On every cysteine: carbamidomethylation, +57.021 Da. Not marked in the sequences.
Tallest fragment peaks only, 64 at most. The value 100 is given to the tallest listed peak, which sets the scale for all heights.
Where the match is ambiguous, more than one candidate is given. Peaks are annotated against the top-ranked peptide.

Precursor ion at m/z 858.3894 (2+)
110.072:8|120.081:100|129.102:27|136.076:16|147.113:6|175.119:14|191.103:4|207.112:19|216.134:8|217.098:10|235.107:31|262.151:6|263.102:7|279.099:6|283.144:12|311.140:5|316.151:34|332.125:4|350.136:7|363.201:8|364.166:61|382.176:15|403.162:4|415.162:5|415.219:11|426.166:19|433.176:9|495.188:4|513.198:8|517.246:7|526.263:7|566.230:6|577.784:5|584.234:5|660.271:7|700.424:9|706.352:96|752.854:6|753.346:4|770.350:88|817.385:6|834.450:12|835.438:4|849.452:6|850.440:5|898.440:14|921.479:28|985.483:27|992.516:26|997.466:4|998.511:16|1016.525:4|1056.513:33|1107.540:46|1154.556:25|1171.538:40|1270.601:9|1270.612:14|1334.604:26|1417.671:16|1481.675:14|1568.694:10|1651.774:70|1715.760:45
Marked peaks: y1 (175.12), y2 (262.15), y3 (363.20), y4 (526.26), y6 (770.35), y7 (898.44), y8 (985.48), y9 (1056.51), y10 (1171.54), y11 (1334.60), y12 (1481.68), y13 (1568.69), b2 (235.11), b3 (382.18), b5 (660.27), y6-CH4SO (706.35), y7-CH4SO (834.45), y8-CH4SO (921.48), y9-CH4SO (992.52), y10-CH4SO (1107.54), y11-CH4SO (1270.60), y12-CH4SO (1417.67), b2-H2O (217.10), b3-H2O (364.17), a2 (207.11), internal-SK (216.13), internal-YD (279.10), internal-FY-CO (283.14), internal-FY (311.14), internal-YDA (350.14), internal-FYD (426.17), internal-SFYD (513.20), immonium F (120.08), immonium Y (136.08)
Potential peptides: {"FSFYDASKPM[+15.9949]YTSR": 0.99}
PTMs: oxidation on M10; Molecular formula: C78H110N18O24S; Explained intensity: 70%; Cleavages seen: 12 of 13; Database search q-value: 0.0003; Protein match: Glucose-1-phosphate adenylyltransferase (LOC100839765, I1GNL6); Residues: 355-368; Protein's organism: Brachypodium distachyon; Measured neutral mass: 1714.764 Da

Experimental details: Sample: Brachypodium distachyon. The study looks for proteins that interact with the Brachypodium distachyon Regulator of Stress and Flowering protein (BdRFS) in healthy leaf tissue. An N-terminally His-SUMO-tagged BdRFS, truncated by its first 45 residues to make it soluble, was used as bait for co-immunoprecipitation, and the eluted proteins were identified by LC-MS/MS. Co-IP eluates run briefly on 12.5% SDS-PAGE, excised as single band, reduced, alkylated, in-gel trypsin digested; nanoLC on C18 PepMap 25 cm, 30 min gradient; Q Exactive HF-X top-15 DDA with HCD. Peptides were produced with trypsin as the protease. Charge deconvolution was applied to those fragments whose charge was readable.